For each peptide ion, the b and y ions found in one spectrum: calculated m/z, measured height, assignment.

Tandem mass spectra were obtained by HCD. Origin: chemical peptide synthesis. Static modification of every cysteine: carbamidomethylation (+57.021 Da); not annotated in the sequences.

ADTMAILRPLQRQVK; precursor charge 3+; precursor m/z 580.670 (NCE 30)
147.113   11 = y1
187.071   11 = b2
288.119   18 = b3
419.159   2 = b4
490.197   2 = b5
512.822   5 = y8++
569.364   23 = y9++
625.906   35 = y10++
658.399   1 = y5
661.425   100 = y11++
726.945   39 = y12++
777.469   39 = y13++
834.983   14 = y14++
868.536   3 = y7

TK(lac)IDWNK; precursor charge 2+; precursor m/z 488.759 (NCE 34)
147.113   30 = y1
261.156   53 = y2
302.171   88 = b2
415.255   11 = b3
438.235   8 = y6++
447.235   55 = y3
530.282   11 = b4
562.262   63 = y4
675.346   100 = y5
716.361   1 = b5
830.404   1 = b6
875.462   19 = y6

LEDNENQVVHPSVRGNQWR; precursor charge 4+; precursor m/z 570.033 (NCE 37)
175.119   13 = y1
243.134   14 = b2
358.161   2 = b3
361.198   2 = y2
367.197   1 = y9+++
412.883   5 = y10+++
445.906   2 = y11+++
489.257   1 = y3
501.765   5 = y8++
550.291   100 = y9++
559.629   1 = y14+++
618.821   66 = y10++
660.321   8 = y5
668.355   69 = y11++
717.889   50 = y12++
781.919   25 = y13++
838.940   25 = y14++
903.461   6 = y15++
960.483   2 = y16++
1099.576   4 = y9